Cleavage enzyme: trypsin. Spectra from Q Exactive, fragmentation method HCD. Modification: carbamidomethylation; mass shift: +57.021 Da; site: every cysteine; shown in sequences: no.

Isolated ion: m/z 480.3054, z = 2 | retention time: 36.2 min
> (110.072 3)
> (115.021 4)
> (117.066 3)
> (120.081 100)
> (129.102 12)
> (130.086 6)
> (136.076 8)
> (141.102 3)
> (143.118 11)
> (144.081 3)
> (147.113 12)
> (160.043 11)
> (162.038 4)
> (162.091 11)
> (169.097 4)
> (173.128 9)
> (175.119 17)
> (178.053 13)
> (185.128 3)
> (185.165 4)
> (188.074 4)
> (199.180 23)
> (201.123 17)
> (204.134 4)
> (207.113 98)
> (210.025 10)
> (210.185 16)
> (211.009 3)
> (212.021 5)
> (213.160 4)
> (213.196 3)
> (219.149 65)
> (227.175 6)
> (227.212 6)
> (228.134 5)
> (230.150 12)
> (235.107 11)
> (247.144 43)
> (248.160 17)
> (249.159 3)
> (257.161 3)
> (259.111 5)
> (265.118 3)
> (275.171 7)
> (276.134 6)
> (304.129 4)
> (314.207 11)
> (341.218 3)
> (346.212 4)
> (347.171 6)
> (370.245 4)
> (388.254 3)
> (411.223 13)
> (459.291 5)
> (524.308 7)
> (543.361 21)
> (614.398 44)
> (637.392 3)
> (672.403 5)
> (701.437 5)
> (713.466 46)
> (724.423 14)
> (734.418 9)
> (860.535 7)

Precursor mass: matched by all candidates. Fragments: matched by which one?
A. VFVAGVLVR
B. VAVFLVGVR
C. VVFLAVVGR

A.

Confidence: very high, 99%
Fragment assignments:
mz,ion
120.081,Imm-F
175.119,y1
185.165,internal-VL-CO
213.160,internal-VL
219.149,a2
228.134,internal-VAG
247.144,b2
257.161,y2-NH3
341.218,internal-AGVL
346.212,b3
370.245,y3-NH3
543.361,y5
614.398,y6
713.466,y7
860.535,y8